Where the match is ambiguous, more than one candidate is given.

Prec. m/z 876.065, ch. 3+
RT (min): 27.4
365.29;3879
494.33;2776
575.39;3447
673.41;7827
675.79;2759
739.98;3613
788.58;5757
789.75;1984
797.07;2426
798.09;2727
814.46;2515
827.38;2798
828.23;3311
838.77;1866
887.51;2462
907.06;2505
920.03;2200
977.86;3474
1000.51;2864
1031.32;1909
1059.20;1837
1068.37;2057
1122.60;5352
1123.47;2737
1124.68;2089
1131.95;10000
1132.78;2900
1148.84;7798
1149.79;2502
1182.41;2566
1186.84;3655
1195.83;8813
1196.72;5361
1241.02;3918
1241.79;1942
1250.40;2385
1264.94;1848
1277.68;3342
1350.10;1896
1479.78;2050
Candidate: VHKEC(cam)C(cam)HGDLLEC(pam)ADDRADLAK, medium, 70%
Precursor neutral mass: 2625.173 Da
Ion assignments:
  365.29 b3
  494.33 b4
  673.41 y6
  675.79 b11++
  739.98 b12++
  788.58 y7
  789.75 y7 13C
  814.46 b6
  838.77 y15++
  907.06 y16++
  920.03 b15++
  977.86 b16++
  1122.60 y19-H2O++
  1131.95 y19++
  1148.84 b19++
  1195.83 y20++
  1241.02 b21++
  1277.68 y11

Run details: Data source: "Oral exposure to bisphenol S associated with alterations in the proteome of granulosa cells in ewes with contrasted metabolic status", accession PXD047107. Sample species: Ovis aries. Sample details: strain: Ile-de-France; material: granulosa cells from preovulatory follicles; fraction: gel band 1. Protein cleavage by trypsin. Run on LTQ Orbitrap Velos. Fragment masses are of low resolution, good to about 0.5 m/z.